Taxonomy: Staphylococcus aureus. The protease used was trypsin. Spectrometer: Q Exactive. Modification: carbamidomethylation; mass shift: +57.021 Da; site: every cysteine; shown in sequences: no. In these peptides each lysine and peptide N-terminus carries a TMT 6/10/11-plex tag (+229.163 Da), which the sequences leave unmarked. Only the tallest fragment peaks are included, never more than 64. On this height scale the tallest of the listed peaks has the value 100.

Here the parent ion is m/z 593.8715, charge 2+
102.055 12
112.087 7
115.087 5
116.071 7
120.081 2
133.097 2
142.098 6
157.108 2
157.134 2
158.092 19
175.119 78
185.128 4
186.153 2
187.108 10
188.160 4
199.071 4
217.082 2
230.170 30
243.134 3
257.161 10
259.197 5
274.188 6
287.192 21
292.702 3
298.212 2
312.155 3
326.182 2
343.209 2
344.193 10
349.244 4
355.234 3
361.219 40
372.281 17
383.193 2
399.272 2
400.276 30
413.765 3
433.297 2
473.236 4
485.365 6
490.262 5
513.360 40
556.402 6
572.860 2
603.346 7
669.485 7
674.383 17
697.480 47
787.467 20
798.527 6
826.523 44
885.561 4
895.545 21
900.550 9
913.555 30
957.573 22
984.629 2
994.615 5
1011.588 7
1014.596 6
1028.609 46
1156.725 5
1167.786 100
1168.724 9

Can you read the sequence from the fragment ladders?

Precursor neutral mass is 1185.728 Da (m/z 593.8715, charge state 2+).

With water plus a proton (19.018) as the starting point, the y ladder from the C-terminus reads:
y1 175.119: +156.101 = R
y2 274.188: +99.069 = V
y3 361.219: +87.031 = S
y4 490.262: +129.043 = E
y5 603.346: +113.084 = L/I
y6 674.383: +71.037 = A
y7 787.467: +113.084 = L/I
y8 900.550: +113.083 = L/I
MH+ minus the last y ion: 286.19 = G with the terminal +229.16

Reading the b ions from the N-terminus, with a proton (1.007) as the start:
b1 287.192: +286.185 = G with the terminal +229.16
b2 400.276: +113.084 = L/I
b3 513.360: +113.084 = L/I
b5 697.480: +184.120 = a gap that may be A + L/I (this step gives no order)
b6 826.523: +129.043 = E
b7 913.555: +87.032 = S
What remains between the final b ion and the whole peptide (MH+, less water)? 255.17 = a gap that may be R + V (this step gives no order)

The spectrum matches GLLAIESVR, whose calculated mass is 1185.728 Da. Note that the steps do not separate L from I.

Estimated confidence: near certain
Annotation: 175.119: y1, 697.480: b5, 826.523: b6, 513.360: b3, 361.219: y3, 913.555: b7, 230.170: cleaved tag, 400.276: b2, 287.192: b1, 895.545: b7-H2O, 787.467: y7, 158.092: y1-NH3, 372.281: a2, 674.383: y6, 102.055: imm E, 344.193: y3-NH3, 257.161: y2-NH3, 187.108: int(SV), 900.550: y8, 112.087: imm R-NH3, 603.346: y5, 669.485: a5, 485.365: a3, 798.527: a6, 274.188: y2, 259.197: a1, 490.262: y4, 994.615: b8-H2O, 199.071: int(ES-H2O), 473.236: y4-NH3, 885.561: a7, 185.128: int(LA), 243.134: int(IE), 217.082: int(ES), 298.212: int(LLA), 157.108: y1-H2O, 343.209: y3-H2O, 157.134: int(LA-CO)